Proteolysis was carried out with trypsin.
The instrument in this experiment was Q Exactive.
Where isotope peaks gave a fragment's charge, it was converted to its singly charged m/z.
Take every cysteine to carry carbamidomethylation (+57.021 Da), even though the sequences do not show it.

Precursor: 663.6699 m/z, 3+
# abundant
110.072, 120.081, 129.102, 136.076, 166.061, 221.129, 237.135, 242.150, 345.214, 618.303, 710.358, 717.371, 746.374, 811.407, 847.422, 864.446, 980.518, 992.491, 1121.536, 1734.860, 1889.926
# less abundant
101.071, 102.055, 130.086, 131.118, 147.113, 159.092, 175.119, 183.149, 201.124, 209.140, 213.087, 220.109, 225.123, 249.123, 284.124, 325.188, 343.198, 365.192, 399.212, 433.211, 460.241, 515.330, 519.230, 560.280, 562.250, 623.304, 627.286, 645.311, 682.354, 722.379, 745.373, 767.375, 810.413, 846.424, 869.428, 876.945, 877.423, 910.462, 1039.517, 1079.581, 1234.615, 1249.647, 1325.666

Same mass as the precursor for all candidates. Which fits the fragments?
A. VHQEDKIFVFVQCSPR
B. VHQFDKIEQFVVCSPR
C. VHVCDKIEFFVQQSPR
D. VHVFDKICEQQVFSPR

Candidate B, VHQFDKIEQFVVCSPR.

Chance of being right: 99%
Assigned peaks: 237.14 -> b2; 618.30 -> y5; 120.08 -> Imm-F; 1734.86 -> y14-H2O; 717.37 -> y6; 864.45 -> y7; 992.49 -> y8; 847.42 -> y7-NH3; 1121.54 -> y9; 1889.93 -> y15; 110.07 -> Imm-H; 519.23 -> y4; 846.42 -> y7-H2O; 175.12 -> y1; 102.06 -> Imm-E; 365.19 -> b3; 209.14 -> a2; 876.95 -> y14²⁺; 101.07 -> Imm-Q; 1234.62 -> y10; 627.29 -> b5